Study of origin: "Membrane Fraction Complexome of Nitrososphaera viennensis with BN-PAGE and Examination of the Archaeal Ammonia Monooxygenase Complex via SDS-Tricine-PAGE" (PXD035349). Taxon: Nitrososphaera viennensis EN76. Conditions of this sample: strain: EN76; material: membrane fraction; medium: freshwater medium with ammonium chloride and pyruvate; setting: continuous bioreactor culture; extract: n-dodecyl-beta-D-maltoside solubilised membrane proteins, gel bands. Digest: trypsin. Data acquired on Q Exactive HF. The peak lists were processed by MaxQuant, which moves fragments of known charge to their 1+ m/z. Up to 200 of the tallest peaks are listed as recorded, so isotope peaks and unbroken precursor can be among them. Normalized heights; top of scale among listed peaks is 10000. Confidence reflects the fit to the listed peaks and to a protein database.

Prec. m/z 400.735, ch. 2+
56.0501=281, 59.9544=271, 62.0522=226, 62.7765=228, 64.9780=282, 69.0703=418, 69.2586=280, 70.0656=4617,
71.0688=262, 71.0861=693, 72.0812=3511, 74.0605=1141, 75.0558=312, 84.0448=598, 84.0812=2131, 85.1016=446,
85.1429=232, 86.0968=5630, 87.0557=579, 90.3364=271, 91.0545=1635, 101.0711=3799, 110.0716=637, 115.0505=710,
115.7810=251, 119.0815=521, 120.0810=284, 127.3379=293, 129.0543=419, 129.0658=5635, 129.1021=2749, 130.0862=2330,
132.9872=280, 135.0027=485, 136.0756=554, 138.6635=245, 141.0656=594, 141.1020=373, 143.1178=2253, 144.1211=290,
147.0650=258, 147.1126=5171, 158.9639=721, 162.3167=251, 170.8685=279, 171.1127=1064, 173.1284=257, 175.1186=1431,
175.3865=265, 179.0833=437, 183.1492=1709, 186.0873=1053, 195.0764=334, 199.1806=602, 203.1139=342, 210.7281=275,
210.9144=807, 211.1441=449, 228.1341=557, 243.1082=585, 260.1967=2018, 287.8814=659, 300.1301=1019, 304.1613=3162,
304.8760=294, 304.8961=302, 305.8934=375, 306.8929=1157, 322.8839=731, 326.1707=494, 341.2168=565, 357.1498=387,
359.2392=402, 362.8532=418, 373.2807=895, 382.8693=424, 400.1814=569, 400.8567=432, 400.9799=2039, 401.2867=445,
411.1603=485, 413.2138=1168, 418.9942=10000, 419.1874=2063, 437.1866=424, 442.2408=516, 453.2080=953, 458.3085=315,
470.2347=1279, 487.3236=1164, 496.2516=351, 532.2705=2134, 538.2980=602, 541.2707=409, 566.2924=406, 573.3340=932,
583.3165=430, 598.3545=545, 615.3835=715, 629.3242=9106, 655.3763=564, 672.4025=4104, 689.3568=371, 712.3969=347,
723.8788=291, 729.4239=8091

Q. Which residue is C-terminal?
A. Lysine (K).

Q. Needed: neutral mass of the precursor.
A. Evaluating 2 × (m/z − 1.00728) gives 799.455 Da.

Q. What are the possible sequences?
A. {"AGGQNLIK": 0.99}

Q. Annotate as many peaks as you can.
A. Q-NH3 immonium 84.0448 | K-NH3 immonium 84.0812 | L/I immonium 86.0968 | N immonium 87.0557 | a2 101.0711 | b2 129.0658 | y1-H2O 129.1021 | y1-NH3 130.0862 | y1 147.1126 | b3 186.0873 | GGQ internal 243.1082 | y2 260.1967 | GQN internal 300.1301 | NLI internal 341.2168 | GGQN internal 357.1498 | y3 373.2807 | b5-NH3 411.1603 | GQNL internal 413.2138 | y4 487.3236 | b6 541.2707 | y5-NH3 598.3545 | y5 615.3835 | y6-NH3 655.3763 | y6 672.4025 | y7-NH3 712.3969 | y7 729.4239

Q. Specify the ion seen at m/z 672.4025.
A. The m/z 672.4025 peak is y6, meaning the last 6 residues (GQNLIK), charge 1+.

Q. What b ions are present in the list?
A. b2, b3 and b6.